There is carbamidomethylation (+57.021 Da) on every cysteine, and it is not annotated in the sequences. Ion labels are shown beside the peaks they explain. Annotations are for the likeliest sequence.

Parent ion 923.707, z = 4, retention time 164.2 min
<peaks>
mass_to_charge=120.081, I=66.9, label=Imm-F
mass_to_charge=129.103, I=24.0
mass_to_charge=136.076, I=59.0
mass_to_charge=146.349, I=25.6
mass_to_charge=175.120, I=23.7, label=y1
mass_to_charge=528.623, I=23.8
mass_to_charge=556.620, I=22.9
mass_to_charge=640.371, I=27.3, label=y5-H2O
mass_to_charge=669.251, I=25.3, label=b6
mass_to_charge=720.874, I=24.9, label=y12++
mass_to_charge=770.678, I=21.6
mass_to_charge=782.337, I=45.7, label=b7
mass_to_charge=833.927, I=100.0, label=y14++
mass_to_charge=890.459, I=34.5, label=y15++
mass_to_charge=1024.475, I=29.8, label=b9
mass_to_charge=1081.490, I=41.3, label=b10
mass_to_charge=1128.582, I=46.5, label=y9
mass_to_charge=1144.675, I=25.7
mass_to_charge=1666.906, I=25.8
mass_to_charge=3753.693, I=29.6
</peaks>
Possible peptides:
1. ADTHDEILEGLNFNLTEIPEAQIHEGFQELLR 0.90
Chemical formula: C163H251N43O55 | Calculated monoisotopic mass: 3690.8166 Da | Explained intensity: 64% | Bond coverage: 9 of 31

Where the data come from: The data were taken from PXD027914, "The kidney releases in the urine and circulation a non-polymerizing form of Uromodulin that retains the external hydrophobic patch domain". Organism: Homo sapiens. Experimental condition: material: urine; method: Orbitrap Exploris 480, FAIMS 3 compensation voltages, 180 min gradient. Protease used: trypsin. The experiment used HCD for fragmentation.